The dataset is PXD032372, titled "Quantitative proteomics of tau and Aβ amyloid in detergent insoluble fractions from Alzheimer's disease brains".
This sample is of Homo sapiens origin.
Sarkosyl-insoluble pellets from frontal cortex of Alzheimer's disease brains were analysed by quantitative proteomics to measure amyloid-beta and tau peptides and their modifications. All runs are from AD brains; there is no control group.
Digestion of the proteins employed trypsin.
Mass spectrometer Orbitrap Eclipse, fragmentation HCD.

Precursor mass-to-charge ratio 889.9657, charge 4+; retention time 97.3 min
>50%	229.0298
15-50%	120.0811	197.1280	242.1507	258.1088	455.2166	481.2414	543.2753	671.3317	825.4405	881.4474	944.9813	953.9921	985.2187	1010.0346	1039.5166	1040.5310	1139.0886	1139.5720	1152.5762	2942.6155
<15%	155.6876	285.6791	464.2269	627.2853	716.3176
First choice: QETLAQQQLQLEQIQQLQQQLHQQLEEQK [high]
Mass error: +1.6 ppm
Backbone bonds with an ion: 7 of 28
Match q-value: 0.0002
From protein: Protein piccolo (PCLO, Q9Y6V0)
Species: Homo sapiens
Stretches of unproven order: Q1-E2, T3-A5, Q7-L9, Q10-Q13, I14-Q16, L17-L21, H22-K29
Peak identities: {"944.98": "y15-NH3 2+", "1010.03": "y16 2+", "671.33": "b6", "455.22": "b4-NH3", "543.28": "b5", "258.11": "b2", "1040.53": "b9", "825.44": "y13 2+", "1039.52": "y8"}